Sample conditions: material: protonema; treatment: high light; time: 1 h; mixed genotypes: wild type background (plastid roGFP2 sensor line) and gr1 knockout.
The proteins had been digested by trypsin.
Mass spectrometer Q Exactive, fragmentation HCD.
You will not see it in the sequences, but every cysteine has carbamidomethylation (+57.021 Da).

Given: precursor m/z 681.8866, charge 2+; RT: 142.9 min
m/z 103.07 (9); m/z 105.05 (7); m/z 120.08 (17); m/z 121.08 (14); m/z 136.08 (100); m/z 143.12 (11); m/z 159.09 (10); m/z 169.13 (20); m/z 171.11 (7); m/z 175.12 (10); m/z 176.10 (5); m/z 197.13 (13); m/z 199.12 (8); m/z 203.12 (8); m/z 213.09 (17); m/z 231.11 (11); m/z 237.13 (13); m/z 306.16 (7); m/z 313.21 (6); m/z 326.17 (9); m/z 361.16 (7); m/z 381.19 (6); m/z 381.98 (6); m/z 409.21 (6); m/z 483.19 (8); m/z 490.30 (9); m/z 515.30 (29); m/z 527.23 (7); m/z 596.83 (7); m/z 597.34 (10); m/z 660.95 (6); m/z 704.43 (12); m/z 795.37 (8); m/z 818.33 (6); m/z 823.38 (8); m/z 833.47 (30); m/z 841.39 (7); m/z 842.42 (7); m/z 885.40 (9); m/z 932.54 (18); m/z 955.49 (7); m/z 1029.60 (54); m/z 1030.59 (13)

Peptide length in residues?
12 residues.

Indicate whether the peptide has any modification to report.
None.

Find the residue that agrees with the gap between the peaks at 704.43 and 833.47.
They sit 129.04 apart, and that matches glutamate (E) (residue mass 129.04).

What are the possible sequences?
GLYPVETITTIR
Posterior probability: 99%
Next best: none in contention

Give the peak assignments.
mz,ion
175.12,y1
490.30,y4
704.43,y6
833.47,y7
932.54,y8
515.30,y9^2
596.83,y10^2
171.11,b2
143.12,a2
169.13,int(PV-CO)
197.13,int(PV)
326.17,int(PVE)
136.08,imm Y

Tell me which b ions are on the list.
b2.

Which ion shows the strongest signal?
m/z 136.08 represents imm Y, namely the immonium ion of tyrosine.